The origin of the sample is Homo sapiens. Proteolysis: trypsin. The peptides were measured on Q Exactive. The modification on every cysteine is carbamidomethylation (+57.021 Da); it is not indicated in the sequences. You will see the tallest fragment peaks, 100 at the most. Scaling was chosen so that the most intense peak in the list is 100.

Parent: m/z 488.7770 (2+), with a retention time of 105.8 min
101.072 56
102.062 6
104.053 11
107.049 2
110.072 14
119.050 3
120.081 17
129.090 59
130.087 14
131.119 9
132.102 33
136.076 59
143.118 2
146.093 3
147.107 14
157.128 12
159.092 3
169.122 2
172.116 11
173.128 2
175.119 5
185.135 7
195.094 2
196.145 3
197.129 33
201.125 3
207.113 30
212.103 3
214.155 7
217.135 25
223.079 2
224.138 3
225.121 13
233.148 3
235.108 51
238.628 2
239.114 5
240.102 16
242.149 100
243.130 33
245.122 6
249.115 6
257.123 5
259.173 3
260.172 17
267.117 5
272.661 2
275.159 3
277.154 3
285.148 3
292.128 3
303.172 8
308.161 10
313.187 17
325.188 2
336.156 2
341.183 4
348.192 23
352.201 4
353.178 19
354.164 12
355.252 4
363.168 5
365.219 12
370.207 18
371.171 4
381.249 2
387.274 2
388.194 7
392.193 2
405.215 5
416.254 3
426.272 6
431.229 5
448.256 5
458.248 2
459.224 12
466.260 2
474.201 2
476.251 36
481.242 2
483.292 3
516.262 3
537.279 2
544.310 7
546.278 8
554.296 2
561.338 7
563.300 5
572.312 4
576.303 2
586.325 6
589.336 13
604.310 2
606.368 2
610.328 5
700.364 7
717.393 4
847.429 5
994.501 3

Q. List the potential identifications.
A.
#1 YALQLQQI	confident, 98%

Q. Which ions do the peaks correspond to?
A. 242.149 = y2-H2O | 136.076 = Imm-Y | 101.072 = Imm-Q | 235.108 = b2 | 476.251 = b4 | 132.102 = y1 | 207.113 = a2 | 348.192 = b3 | 370.207 = y3-H2O | 313.187 = internal ALQ | 589.336 = b5 | 459.224 = b4-NH3 | 700.364 = b6-NH3 | 561.338 = a5 | 426.272 = internal ALQL | 448.256 = a4 | 717.393 = b6 | 572.312 = b5-NH3 | 483.292 = y4-H2O

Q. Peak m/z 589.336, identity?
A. m/z 589.336 is b5: the first 5 residues (YALQL), charge 1+.